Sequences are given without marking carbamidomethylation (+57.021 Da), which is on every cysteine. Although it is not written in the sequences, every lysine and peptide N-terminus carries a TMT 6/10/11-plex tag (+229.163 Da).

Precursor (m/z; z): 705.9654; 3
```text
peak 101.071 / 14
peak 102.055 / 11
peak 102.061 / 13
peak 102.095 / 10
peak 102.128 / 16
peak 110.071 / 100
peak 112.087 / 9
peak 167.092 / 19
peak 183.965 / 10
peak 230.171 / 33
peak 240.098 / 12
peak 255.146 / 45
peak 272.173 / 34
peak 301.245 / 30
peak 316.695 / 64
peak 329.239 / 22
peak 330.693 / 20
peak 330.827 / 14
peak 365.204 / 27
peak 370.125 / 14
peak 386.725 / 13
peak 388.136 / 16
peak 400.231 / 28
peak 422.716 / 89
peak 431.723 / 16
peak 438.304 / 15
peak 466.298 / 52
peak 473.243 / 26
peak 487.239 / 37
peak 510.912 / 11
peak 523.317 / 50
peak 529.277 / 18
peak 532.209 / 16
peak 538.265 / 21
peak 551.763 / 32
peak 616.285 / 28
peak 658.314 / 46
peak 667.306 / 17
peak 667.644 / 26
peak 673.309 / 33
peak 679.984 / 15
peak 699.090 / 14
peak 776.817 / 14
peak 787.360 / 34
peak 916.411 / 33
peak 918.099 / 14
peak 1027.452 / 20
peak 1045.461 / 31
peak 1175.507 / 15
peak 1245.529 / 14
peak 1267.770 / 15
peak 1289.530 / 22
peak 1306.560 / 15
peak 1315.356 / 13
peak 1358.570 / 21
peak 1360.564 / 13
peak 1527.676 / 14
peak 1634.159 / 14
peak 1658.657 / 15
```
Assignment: VHGHS[Phospho]DEEEEEEQPR
Confidence: secure, 99%
Modifications: phosphorylation on S5 | Chemical formula: C80[13C]4H128N24[15N]O37P | Error: -0.1 ppm | Share of listed intensity explained: 66% | Bond coverage: 12 of 14 | Residues whose order the peaks leave open: D6-E7, P14-R15
Peaks accounted for: imm(Q) (101.071) | imm(E) (102.055) | imm(H) (110.071) | imm(R-NH3) (112.087) | cleaved tag (230.171) | y2-NH3 (255.146) | y2 (272.173) | a1 (301.245) | b1 (329.239) | b4^2 (330.693) | b5-H3PO4^2 (365.204) | EEE-H2O internal (370.125) | EEE internal (388.136) | y3 (400.231) | b6-H3PO4^2 (422.716) | a2 (438.304) | b2 (466.298) | b7-H3PO4^2 (487.239) | b3 (523.317) | y4 (529.277) | b8-H3PO4^2 (551.763) | b9-H3PO4^2 (616.285) | y5 (658.314) | p-H3PO4^3 (673.309) | y13-H3PO4^2 (776.817) | y6 (787.360) | y7 (916.411) | y8-H2O (1027.452) | y8 (1045.461) | y10 (1289.530)

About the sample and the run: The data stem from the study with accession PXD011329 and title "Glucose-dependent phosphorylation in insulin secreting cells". Sample organism: Rattus norvegicus. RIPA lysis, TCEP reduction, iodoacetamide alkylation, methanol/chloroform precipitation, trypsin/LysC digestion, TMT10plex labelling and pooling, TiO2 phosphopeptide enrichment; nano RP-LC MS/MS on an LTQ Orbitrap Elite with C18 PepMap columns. Sample details: strain: INS-1E; material: cell lysate; medium: Krebs-Ringer bicarbonate HEPES buffer; extract: TiO2 phosphopeptide-enriched; multiplexed conditions: high glucose 16.7 mM and low glucose 2.5 mM at 5, 30 and 60 min. The proteins were cleaved with trypsin. Acquisition instrument: LTQ Orbitrap Elite.